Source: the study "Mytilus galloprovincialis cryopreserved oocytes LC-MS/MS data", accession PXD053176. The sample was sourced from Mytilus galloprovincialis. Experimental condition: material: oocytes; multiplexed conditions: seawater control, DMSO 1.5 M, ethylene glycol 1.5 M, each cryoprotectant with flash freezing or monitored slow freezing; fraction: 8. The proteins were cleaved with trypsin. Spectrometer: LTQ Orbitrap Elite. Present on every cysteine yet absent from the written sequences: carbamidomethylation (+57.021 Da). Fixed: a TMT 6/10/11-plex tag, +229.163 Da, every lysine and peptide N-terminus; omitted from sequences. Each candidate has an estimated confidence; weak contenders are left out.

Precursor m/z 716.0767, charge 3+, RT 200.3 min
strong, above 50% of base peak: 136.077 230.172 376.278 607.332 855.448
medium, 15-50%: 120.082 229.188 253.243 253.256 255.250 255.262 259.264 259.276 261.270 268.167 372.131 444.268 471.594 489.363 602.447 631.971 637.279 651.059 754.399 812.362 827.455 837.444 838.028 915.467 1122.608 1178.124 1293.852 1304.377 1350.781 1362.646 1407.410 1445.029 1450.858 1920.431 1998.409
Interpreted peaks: 376.278: y1 +K | 489.363: y2 +L | 602.447: y3 +L | 444.268: b2 +DV | 607.332: b3 +Y | 754.399: b4 +F | 855.448: b5 +T | 1122.608: b8 +PLG | 837.444: b5-H2O | 827.455: a5 | 268.167: int(PLG) | 120.082: Imm-F | 136.077: Imm-Y | 230.172: whole tag
First choice: DVYFTPLGMYQLLK - 0.99
Molecular formula: C97[13C]8H162N18[15N]2O25S
Calculated mass: 2145.1950 Da
Precursor error: +6.2 ppm
Share of listed intensity explained: 47%
Bond coverage: 8 of 13
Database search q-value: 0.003
Protein match: ATP synthase mitochondrial F1 complex assembly factor 1 (MGAL_10B051296, A0A8B6GT37)
Position in protein: 215-228
Neutral mass: 2145.208 Da